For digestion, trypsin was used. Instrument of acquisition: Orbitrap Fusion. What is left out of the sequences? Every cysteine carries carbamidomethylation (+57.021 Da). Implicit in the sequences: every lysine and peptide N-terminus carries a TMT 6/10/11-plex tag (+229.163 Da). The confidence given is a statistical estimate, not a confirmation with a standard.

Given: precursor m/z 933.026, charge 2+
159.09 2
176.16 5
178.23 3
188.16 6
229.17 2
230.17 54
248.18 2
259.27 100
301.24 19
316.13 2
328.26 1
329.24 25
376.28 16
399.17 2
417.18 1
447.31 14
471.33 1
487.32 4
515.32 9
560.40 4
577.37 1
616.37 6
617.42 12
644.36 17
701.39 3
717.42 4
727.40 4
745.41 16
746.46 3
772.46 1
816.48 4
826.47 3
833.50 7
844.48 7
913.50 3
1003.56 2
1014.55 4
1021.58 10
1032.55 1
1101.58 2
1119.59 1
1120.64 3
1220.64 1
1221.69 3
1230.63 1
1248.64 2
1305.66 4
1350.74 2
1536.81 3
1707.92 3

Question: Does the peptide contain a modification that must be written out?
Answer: Negative.

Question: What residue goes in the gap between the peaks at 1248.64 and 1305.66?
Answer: Observed difference: 57.02. Matching residue: glycine (G). Residue mass: 57.02.

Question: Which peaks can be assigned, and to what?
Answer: 376.28 -> y1+ | 447.31 -> y2+ | 560.40 -> y3+ | 617.42 -> y4+ | 746.46 -> y5+ | 833.50 -> y6+ | 1021.58 -> y8+ | 1120.64 -> y9+ | 1221.69 -> y10+ | 1350.74 -> y11+ | 1536.81 -> y12+ | 329.24 -> b1+ | 515.32 -> b2+ | 644.36 -> b3+ | 745.41 -> b4+ | 844.48 -> b5+ | 1032.55 -> b7+ | 1119.59 -> b8+ | 1248.64 -> b9+ | 1305.66 -> b10+ | 1003.56 -> y8-H2O+ | 727.40 -> b4-H2O+ | 826.47 -> b5-H2O+ | 913.50 -> b6-H2O+ | 1014.55 -> b7-H2O+ | 1101.58 -> b8-H2O+ | 1230.63 -> b9-H2O+ | 301.24 -> a1+ | 487.32 -> a2+ | 616.37 -> a3+ | 717.42 -> a4+ | 816.48 -> a5+ | 1220.64 -> a9+ | 316.13 -> WE internal | 399.17 -> WET-H2O internal | 417.18 -> WET internal | 159.09 -> immonium W | 230.17 -> cleaved tag

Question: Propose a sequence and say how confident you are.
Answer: VWETVSTSEGIAK
Estimated probability: 0.99

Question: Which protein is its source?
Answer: Uncharacterized protein YndB (yndB, O31806), residues 25 to 37.

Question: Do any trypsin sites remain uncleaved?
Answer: There are none.